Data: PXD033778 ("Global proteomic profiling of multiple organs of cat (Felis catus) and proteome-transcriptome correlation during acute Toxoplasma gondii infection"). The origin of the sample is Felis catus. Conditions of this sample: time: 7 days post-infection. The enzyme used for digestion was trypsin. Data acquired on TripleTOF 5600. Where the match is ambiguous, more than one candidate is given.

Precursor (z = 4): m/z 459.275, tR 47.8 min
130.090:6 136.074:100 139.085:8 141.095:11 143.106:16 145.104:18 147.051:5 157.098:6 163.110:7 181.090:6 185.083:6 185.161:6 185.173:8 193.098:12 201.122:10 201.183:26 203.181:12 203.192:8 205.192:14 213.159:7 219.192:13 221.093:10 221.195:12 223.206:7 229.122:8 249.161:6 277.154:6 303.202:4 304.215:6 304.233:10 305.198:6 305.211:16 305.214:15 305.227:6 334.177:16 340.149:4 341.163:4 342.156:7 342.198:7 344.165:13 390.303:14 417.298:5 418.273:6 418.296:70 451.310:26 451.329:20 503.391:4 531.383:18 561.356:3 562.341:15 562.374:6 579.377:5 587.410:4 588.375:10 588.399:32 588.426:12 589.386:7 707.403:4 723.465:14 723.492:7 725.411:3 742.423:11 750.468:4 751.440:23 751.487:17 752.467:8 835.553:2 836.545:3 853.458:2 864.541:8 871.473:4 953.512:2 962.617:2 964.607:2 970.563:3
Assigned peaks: y1 +K[iTRAQ8plex] 451.310; y2 +Q 579.377; y4 +EY 871.473; y5 +V 970.563; b1 +[iTRAQ8plex]-I 418.296; b2 +L 531.383; b3 +G 588.399; b5 +YI 864.541; y2-NH3 562.341; y3-NH3 725.411; y4-H2O 853.458; y5-NH3 953.512; a1 390.303; a2 503.391; LGY internal 334.177; IVE internal 342.198; imm(Y) 136.074; intact tag 305.211
Plausible peptides: {"[iTRAQ8plex]-ILGYIVEYQK[iTRAQ8plex]": "near certain, 99%"}
Mods: an iTRAQ 8-plex tag on the N-terminus and an iTRAQ 8-plex tag on K10 | Chemical formula: C73[13C]14H140N18[15N]2O22 | Calculated mass: 1833.0861 Da | Share of listed intensity explained: 41% | Cleavages seen: 7 of 9 | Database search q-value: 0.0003 | Organism: Felis catus